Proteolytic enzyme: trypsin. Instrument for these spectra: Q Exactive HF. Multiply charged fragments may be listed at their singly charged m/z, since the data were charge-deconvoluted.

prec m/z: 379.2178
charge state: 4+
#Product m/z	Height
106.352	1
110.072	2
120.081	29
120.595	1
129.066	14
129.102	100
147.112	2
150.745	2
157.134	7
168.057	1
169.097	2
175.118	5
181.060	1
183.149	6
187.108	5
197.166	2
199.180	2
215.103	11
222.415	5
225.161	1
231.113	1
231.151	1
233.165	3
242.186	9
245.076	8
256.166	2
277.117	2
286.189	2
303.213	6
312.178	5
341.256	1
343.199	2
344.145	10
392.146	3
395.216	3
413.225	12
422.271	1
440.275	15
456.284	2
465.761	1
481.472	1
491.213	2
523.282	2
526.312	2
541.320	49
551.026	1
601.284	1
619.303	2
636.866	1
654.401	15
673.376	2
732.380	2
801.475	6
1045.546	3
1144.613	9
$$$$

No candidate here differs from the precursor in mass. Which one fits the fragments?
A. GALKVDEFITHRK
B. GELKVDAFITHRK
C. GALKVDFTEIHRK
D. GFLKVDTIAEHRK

Candidate A, GALKVDEFITHRK.

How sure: 0.99
Labelled peaks: 129.102 is y1-H2O; 541.320 is y4; 120.081 is immonium F; 654.401 is y5; 440.275 is y3; 129.066 is b2; 344.145 is internal VDE; 1144.613 is y9; 801.475 is y6; 303.213 is y2; 395.216 is internal THR; 392.146 is internal DEF; 1045.546 is y8; 343.199 is internal KVD; 523.282 is y8++; 491.213 is internal VDEF; 110.072 is immonium H; 456.284 is internal LKVD; 286.189 is y2-NH3; 147.112 is y1; 341.256 is internal LKV; 465.761 is y7++; 636.866 is y10++